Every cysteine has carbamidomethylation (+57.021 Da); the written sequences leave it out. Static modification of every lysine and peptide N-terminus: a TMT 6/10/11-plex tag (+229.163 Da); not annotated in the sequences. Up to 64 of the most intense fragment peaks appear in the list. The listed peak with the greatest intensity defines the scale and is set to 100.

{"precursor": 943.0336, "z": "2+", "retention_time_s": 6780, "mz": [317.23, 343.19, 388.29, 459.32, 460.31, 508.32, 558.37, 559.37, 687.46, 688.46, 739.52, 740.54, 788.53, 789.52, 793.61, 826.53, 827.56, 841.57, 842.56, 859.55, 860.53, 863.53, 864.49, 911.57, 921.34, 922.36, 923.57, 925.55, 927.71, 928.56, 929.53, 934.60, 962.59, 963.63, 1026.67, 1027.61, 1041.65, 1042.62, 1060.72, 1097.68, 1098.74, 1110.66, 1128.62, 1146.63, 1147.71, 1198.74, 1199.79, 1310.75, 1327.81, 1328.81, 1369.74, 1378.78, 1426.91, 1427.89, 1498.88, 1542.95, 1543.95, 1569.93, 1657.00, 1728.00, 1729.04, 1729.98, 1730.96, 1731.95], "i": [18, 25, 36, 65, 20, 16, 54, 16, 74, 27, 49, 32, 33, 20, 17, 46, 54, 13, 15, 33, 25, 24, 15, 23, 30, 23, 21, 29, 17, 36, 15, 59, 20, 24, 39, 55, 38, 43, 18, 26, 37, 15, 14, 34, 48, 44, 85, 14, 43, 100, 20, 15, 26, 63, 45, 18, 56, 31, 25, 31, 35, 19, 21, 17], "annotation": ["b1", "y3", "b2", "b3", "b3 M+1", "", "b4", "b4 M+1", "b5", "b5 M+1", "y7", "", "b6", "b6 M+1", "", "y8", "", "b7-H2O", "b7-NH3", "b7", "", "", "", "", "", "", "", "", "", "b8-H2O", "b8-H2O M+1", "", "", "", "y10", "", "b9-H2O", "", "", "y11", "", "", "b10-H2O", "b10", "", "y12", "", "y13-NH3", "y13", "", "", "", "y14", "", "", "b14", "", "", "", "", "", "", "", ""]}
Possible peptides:
1) SAAVETASLSPSLVPAR, very high, 99%
Elemental formula: C79[13C]4H142N21[15N]O27; Calculated mass: 1884.0519 Da; Share of listed intensity explained: 42%; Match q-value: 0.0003; From protein: Protein CLEC16A (CLEC16A, Q2KHT3)

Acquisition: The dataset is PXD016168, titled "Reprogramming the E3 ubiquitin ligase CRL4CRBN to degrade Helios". In terms of species, the sample is from Homo sapiens. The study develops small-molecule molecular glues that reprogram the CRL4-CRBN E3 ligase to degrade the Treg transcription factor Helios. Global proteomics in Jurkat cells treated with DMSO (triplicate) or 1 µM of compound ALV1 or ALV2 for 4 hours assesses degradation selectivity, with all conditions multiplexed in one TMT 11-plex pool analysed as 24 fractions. Sample conditions: run type: fraction series; strain: Jurkat; material: cells; health: T-cell acute lymphoblastic leukemia cell line; time: 4 hours; tmt channels: vehicle (DMSO) x3, ALV1 1 µM, ALV2 1 µM; fraction: 13. The digestion used trypsin. The instrument was Orbitrap Fusion Lumos, and the fragmentation method was CID. MS2 resolution: low (0.5 m/z tolerance).